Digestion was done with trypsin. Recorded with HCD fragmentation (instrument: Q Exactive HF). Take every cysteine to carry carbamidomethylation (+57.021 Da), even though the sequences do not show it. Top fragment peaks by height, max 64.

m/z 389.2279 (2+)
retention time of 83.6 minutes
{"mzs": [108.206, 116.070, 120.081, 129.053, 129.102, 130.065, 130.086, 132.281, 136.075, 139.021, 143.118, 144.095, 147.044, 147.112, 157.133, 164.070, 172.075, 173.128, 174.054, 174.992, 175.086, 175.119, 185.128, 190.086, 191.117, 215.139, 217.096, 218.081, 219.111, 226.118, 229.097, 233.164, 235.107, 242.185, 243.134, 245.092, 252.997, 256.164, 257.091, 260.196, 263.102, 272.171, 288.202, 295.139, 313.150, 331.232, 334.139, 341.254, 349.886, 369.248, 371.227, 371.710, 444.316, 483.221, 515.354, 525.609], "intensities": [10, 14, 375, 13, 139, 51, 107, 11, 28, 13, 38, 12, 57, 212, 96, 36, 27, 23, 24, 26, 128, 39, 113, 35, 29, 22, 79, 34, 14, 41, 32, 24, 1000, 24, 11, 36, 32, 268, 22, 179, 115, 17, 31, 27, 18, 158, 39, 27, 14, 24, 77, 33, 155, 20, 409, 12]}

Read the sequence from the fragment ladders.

The neutral mass is 776.441 Da for the 2+ precursor at m/z 389.2279.

y series, C-terminal end first, starting from the mass of water plus a proton (19.018):
y1 147.112: +128.094 = K
y2 260.196: +113.084 = L/I
y3 331.232: +71.036 = A
y4 444.316: +113.084 = L/I
y5 515.354: +71.038 = A
Beyond the last y ion, up to the whole peptide (MH+): 262.09 = tentatively D + F, or M + M, order unknown

b series | from N-terminus | start H+ (1.007):
b2 263.102: +262.095 = tentatively D + F, or M + M, order unknown
b3 334.139: +71.037 = A

The steps fix [gap 262.095]ALALK, where a mass stands for residues that they leave open. L is written for L/I.

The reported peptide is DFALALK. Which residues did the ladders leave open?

- DF: calculated 262.095, observed 262.095
Calculated mass 776.443 Da; observed 776.441 Da.

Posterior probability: 99%
Ions assigned: 120.081 Imm-F | 129.102 y1-H2O | 130.086 y1-NH3 | 147.112 y1 | 157.133 internal AL-CO | 185.128 internal AL | 191.117 internal FA-CO | 219.111 internal FA | 235.107 a2 | 242.185 y2-H2O | 245.092 b2-H2O | 256.164 internal ALA | 260.196 y2 | 263.102 b2 | 331.232 y3 | 334.139 b3 | 369.248 internal ALAL | 444.316 y4 | 515.354 y5